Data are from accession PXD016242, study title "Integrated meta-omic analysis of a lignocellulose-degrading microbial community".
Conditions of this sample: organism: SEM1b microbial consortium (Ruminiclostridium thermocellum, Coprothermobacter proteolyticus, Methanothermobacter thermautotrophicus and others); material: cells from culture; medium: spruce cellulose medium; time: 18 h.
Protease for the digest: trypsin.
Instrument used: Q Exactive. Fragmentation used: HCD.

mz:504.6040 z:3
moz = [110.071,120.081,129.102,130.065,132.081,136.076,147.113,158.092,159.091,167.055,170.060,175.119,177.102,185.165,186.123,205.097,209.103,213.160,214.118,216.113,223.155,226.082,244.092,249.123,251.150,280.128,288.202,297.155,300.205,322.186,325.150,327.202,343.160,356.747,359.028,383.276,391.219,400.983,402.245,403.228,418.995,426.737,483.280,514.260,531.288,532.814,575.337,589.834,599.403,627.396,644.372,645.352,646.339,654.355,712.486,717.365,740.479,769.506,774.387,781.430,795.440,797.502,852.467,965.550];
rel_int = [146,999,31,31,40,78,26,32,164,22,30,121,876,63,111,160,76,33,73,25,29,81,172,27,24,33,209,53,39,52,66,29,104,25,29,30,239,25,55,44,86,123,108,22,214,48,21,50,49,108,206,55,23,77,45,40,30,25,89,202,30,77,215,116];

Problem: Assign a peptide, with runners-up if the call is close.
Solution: GFENVLAHIENIR (0.99)

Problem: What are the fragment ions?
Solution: 110.071 immonium H; 120.081 immonium F; 158.092 y1-NH3; 175.119 y1; 177.102 a2; 185.165 internal VL-CO; 186.123 internal NV-CO; 205.097 b2; 209.103 internal AH; 213.160 internal VL; 214.118 internal NV; 223.155 internal HI-CO; 226.082 internal EN-H2O; 244.092 internal EN; 251.150 internal HI; 288.202 y2; 322.186 internal LAH; 325.150 internal ENV-H2O; 327.202 internal NVL; 343.160 internal ENV; 391.219 y6++; 402.245 y3; 426.737 y7++; 483.280 y8++; 514.260 y4-NH3; 531.288 y4; 532.814 y9++; 589.834 y10++; 644.372 y5; 645.352 y11-H2O++; 654.355 y11++; 781.430 y6; 852.467 y7; 965.550 y8

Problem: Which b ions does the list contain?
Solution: b2.

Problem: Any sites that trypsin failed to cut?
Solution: It has none.